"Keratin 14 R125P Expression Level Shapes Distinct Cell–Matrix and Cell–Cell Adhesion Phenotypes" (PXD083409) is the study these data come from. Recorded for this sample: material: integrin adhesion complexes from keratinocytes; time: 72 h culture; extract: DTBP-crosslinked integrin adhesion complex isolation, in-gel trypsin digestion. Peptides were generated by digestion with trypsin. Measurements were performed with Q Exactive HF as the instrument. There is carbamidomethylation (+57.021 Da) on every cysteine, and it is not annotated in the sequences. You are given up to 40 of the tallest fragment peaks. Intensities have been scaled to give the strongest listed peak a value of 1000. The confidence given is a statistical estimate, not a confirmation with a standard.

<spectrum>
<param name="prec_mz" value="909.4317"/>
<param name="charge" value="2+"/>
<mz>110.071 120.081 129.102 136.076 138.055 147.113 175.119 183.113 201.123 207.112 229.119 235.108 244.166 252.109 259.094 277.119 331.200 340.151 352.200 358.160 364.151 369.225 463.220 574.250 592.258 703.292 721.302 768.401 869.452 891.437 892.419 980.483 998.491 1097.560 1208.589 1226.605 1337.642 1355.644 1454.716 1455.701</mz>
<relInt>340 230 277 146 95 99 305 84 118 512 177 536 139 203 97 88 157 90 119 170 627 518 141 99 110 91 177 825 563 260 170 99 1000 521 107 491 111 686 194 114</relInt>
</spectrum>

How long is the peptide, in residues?
16 residues long.

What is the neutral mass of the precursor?
Using (m/z − 1.00728) × 2, the mass is 1816.849 Da.

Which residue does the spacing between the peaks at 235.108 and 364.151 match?
The interval measures 129.043 and matches glutamate (E), residue mass 129.043.

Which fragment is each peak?
imm(F)	120.081
y1	175.119
int. EV-28	201.123
a2	207.112
int. EV	229.119
b2	235.108
int. EE	259.094
int. FE	277.119
int. EVE-18	340.151
y3-17	352.200
int. EVE	358.160
b3	364.151
y3	369.225
b4	463.220
b5-18	574.250
b5	592.258
b6-18	703.292
b6	721.302
y7	768.401
y8	869.452
y9-18	980.483
y9	998.491
y10	1097.560
y11-18	1208.589
y11	1226.605
y12-18	1337.642
y12	1355.644
y13	1454.716

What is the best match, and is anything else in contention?
SFEVEEVETPNSTPPR (confidence 99%)

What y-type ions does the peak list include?
y1, y3, y7, y8, y9, y10, y11, y12 and y13.

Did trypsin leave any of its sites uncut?
There are none.

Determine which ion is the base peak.
The signal at m/z 998.491 is annotated y9: the last 9 residues (ETPNSTPPR), charge 1+.